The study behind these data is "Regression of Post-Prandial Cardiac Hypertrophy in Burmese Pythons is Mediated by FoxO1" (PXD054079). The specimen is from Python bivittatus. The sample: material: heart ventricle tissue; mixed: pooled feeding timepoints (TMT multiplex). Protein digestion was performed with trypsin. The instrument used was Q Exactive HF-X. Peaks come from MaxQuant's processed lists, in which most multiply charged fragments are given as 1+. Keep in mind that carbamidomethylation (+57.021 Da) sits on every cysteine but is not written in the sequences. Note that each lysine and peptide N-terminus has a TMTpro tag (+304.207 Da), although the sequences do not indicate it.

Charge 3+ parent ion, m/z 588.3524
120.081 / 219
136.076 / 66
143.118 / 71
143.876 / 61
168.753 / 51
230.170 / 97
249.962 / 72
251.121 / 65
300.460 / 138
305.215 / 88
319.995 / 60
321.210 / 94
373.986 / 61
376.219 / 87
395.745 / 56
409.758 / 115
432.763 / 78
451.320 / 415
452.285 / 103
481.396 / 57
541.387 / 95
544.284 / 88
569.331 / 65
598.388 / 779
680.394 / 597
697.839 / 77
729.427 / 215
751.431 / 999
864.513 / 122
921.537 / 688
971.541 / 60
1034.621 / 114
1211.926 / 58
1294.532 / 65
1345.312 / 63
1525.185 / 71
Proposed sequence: FIDAIGLMFK, 99%
Modifications: only the fixed ones
Elemental formula: C72[13C]14H137N13[15N]4O19S
Matched intensity: 70%
Bond coverage: 8 of 9
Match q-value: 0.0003
Source protein: Sterol 26-hydroxylase, mitochondrial (LOC103054208, A0A9F5MW23)
Position in protein: 233-242
Taxon: Python bivittatus
Neutral mass: 1762.035 Da
Assigned peaks:
imm(F) 120.081
whole tag 305.215
y(1) 451.320
b(1) 452.285
y(2) 598.388
b(3) 680.394
y(3) 729.427
b(4) 751.431
b(5) 864.513
b(6) 921.537
b(7) 1034.621